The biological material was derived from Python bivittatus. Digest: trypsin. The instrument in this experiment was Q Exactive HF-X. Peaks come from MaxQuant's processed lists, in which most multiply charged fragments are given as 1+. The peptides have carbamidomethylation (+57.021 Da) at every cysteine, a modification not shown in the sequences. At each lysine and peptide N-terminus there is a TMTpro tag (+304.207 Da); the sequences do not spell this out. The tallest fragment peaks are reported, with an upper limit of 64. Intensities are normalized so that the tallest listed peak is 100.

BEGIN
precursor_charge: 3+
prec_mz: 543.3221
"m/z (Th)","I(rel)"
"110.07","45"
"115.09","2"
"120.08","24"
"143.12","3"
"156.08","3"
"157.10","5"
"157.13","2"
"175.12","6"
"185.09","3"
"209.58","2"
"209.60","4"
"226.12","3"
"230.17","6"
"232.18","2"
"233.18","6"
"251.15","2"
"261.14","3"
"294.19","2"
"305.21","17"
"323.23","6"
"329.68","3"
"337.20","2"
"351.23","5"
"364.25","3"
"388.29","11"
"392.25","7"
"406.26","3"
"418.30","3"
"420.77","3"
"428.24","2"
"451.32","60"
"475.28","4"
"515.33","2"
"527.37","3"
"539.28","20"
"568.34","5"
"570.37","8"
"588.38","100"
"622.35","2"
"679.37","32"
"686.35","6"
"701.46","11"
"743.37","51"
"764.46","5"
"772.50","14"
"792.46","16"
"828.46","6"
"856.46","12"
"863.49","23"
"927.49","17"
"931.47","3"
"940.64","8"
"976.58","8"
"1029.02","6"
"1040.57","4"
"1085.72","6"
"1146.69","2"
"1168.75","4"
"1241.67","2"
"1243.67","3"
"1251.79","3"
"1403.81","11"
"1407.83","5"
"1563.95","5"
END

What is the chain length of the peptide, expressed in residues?
Residue count: 9.

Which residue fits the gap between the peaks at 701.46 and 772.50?
The difference is 71.04, which corresponds to alanine (A), residue mass 71.04.

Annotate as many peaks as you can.
451.32 is y1 +K, 588.38 is y2 +H, 701.46 is y3 +I, 351.23 is y3(2+), 772.50 is y4 +A, 392.25 is b1 +S, 539.28 is b2 +M[+15.9949], 686.35 is b3 +F, 743.37 is b4 +G, 856.46 is b5 +I, 927.49 is b6 +A, 1040.57 is b7 +I, 570.37 is y2-H2O, 475.28 is b2-CH4SO, 622.35 is b3-CH4SO, 679.37 is b4-CH4SO, 792.46 is b5-CH4SO, 863.49 is b6-CH4SO, 976.58 is b7-CH4SO, 364.25 is a1, 828.46 is a5, 251.15 is int IH, 110.07 is imm(H), 120.08 is imm(F), 305.21 is intact tag

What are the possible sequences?
SM[+15.9949]FGIAIHK
Certainty: very high

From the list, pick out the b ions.
b1, b2, b3, b4, b5, b6 and b7.

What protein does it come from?
Kelch-like protein 41 (KLHL41, A0A9F2N2A7), residues 486 to 494.

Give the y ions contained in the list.
y1, y2, y3 and y4.